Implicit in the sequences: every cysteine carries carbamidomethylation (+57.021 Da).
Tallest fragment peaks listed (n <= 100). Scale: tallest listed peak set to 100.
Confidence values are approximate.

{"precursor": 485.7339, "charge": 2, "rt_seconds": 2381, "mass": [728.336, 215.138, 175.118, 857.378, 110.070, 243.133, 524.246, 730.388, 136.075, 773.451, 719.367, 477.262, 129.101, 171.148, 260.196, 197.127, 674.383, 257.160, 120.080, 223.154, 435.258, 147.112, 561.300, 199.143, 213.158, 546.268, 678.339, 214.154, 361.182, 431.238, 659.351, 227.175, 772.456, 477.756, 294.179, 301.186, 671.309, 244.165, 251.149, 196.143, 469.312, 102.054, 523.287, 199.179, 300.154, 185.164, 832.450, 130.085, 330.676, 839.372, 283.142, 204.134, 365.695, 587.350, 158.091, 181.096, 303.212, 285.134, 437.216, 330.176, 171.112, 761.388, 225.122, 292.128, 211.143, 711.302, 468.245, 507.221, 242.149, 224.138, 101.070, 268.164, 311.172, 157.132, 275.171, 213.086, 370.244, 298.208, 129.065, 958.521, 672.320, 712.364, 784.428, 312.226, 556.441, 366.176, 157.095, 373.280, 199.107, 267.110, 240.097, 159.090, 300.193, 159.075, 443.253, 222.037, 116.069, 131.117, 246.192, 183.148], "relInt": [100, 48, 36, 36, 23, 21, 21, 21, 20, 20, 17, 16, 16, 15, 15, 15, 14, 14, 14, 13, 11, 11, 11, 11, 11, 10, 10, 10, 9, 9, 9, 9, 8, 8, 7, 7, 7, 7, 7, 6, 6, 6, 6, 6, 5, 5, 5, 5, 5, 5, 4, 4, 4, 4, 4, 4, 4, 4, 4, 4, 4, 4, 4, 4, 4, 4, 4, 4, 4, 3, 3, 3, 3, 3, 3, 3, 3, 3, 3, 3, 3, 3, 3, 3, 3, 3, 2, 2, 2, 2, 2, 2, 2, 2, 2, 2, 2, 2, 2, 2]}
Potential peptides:
1. LEGFYGER (high)
Modifications: none
Elemental formula: C44H63N11O14
Monoisotopic mass: 969.4556 Da
Explained intensity: 39%
Cleavages seen: 6 of 7
From protein: Dedicator of cytokinesis protein 7 (DOCK7, Q96N67)
Protein's organism: Homo sapiens
Peaks accounted for: {"y1": 175.118, "y3": 361.182, "y4": 524.246, "y5": 671.309, "y6": 728.336, "y7": 857.378, "b2": 243.133, "b3": 300.154, "y1-NH3": 158.091, "y4-NH3": 507.221, "y6-NH3": 711.302, "y7-H2O": 839.372, "b2-H2O": 225.122, "a2": 215.138, "E immonium": 102.054, "F immonium": 120.080, "Y immonium": 136.075}
Likely also present: QLALDHFK/2 at m/z 486.27, with y1 147.112, b2 242.149, y2 294.179, y3 431.238, y4 546.268, y5 659.351, y6 730.388

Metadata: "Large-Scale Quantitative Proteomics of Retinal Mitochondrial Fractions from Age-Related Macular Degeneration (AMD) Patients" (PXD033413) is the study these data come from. Sample origin: Homo sapiens. Experimental condition: material: retinal pigment epithelium, organelle-enriched fraction; clinical group: early AMD (Minnesota Grading System stage 2). Digestion of the proteins employed trypsin. The mass spectrometer used for acquisition was Orbitrap Fusion Lumos.